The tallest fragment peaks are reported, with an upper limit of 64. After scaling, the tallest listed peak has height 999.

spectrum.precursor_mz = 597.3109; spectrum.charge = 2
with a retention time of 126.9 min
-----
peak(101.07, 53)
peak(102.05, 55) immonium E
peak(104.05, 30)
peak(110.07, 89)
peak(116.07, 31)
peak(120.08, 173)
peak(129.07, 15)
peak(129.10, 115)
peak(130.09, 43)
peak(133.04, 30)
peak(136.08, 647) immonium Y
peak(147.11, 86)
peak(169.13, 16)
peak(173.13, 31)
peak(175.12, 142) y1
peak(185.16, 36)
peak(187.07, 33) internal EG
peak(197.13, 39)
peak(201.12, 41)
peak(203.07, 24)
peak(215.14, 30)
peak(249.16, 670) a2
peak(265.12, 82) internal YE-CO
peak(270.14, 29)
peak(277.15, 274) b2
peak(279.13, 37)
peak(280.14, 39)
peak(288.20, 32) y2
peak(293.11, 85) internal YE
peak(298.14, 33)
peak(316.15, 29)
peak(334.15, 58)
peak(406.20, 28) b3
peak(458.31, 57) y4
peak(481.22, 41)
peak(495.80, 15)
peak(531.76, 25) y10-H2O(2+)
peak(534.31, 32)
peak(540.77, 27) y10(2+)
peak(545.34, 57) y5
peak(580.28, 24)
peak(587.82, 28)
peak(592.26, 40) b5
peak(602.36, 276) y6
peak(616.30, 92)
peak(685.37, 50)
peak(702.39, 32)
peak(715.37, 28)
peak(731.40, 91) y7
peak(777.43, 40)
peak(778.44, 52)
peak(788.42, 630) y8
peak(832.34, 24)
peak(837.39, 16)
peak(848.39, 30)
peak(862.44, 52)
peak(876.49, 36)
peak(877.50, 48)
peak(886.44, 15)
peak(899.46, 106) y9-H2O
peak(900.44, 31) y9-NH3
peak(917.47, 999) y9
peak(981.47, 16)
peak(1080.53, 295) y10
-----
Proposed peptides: {"IYEGEGSGLIR": 0.99}
Chemical formula: C52H84N14O18 | Bond coverage: 9 of 10 | Taxon: Homo sapiens | Order not fixed by the main ion series: G8-L9

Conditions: organism=Homo sapiens. Frag. method: HCD.